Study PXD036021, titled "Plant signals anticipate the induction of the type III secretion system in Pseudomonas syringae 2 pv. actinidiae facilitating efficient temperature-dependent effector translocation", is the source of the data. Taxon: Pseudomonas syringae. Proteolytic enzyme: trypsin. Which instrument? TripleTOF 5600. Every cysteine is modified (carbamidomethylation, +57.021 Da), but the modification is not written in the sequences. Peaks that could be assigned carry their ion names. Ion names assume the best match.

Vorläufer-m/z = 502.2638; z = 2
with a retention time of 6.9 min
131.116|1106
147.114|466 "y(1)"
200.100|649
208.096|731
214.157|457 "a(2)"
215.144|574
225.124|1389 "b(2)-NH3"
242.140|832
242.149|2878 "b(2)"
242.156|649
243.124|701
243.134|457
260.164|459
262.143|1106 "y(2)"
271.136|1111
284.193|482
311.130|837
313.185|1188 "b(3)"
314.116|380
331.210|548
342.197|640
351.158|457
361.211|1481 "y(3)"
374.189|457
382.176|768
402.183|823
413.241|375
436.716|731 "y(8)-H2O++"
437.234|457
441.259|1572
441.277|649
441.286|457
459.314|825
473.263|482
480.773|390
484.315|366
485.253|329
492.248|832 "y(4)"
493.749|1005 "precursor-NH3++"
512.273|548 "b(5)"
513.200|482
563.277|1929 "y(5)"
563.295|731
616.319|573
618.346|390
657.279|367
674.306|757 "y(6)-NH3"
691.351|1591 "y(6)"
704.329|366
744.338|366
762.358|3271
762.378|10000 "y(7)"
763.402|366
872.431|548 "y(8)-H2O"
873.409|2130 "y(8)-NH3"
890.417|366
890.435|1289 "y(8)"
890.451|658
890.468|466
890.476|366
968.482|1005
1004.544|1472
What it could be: {"LQAQAMVDK": "secure, 99%"}
Mods: none | Molecular formula: C42H74N12O14S | Calculated monoisotopic mass: 1002.5168 Da | Error: -3.8 ppm | Matched intensity: 50% | Cleavages seen: 8 of 8 | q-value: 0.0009